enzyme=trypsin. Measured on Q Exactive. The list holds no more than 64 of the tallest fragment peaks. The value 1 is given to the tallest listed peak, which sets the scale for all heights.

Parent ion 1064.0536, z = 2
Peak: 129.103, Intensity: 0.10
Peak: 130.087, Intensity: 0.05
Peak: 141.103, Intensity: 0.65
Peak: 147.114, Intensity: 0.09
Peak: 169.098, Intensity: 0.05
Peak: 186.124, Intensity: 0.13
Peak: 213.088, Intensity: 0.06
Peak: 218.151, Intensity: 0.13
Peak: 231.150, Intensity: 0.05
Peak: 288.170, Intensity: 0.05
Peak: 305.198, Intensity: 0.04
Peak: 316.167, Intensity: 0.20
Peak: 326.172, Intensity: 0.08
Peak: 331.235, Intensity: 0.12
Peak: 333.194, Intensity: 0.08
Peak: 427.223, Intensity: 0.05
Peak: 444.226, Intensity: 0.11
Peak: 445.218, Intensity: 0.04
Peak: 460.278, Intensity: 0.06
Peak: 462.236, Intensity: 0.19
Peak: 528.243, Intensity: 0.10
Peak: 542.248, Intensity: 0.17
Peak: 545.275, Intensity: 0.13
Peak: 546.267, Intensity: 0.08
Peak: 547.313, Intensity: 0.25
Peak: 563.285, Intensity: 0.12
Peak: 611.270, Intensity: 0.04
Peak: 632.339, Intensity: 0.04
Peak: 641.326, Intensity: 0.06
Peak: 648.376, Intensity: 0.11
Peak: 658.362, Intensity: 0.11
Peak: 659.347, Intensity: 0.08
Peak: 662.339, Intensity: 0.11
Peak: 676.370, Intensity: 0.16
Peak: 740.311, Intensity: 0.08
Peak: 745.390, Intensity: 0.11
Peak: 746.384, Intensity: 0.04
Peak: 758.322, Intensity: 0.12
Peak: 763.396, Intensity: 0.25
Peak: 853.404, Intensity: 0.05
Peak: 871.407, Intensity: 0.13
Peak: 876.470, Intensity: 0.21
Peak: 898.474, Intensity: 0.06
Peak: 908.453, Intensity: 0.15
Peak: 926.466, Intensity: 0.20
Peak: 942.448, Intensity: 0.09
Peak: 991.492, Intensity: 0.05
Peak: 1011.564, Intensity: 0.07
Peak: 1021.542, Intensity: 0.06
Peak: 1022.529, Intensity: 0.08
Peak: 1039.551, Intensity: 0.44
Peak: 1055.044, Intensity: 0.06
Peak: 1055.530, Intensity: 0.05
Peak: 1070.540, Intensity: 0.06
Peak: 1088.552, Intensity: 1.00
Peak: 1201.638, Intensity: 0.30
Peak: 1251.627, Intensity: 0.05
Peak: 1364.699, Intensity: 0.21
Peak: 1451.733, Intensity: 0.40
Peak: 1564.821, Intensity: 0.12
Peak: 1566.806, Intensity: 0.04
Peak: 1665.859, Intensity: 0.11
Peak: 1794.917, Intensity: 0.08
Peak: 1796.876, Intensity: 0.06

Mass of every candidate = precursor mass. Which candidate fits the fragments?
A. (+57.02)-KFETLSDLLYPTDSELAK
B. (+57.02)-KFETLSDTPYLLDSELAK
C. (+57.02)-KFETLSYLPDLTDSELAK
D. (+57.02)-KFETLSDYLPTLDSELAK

C fits best. Number of matched b and y ions: 19 for A, 18 for B, 24 for C and 20 for D.

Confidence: 0.90
Peak annotations:
m/z 1088.552: y10
m/z 1039.551: b8
m/z 1451.733: y13
m/z 1201.638: y11
m/z 763.396: b6
m/z 547.313: y5
m/z 876.470: y8
m/z 926.466: b7
m/z 316.167: b2-NH3
m/z 462.236: b3
m/z 542.248: int. PDLTD
m/z 676.370: b5
m/z 908.453: b7-H2O
m/z 186.124: b1
m/z 218.151: y2
m/z 545.275: b4-H2O
m/z 563.285: b4
m/z 1564.821: y14
m/z 331.235: y3
m/z 745.390: b6-H2O
m/z 1665.859: y15
m/z 648.376: a5
m/z 444.226: b3-H2O
m/z 662.339: y6
m/z 658.362: b5-H2O
m/z 129.103: y1-H2O
m/z 147.114: y1
m/z 659.347: b5-NH3
m/z 326.172: int. LPD
m/z 333.194: b2
m/z 1794.917: y16
m/z 1022.529: b8-NH3
m/z 213.088: int. PD
m/z 1796.876: b15
m/z 1021.542: b8-H2O
m/z 898.474: a7
m/z 1070.540: y10-H2O
m/z 1055.044: p-H2O^2
m/z 460.278: y4
m/z 427.223: int. PDLT
m/z 130.087: y1-NH3
m/z 1055.530: p-NH3^2
m/z 1251.627: b10
m/z 991.492: y9
m/z 305.198: a2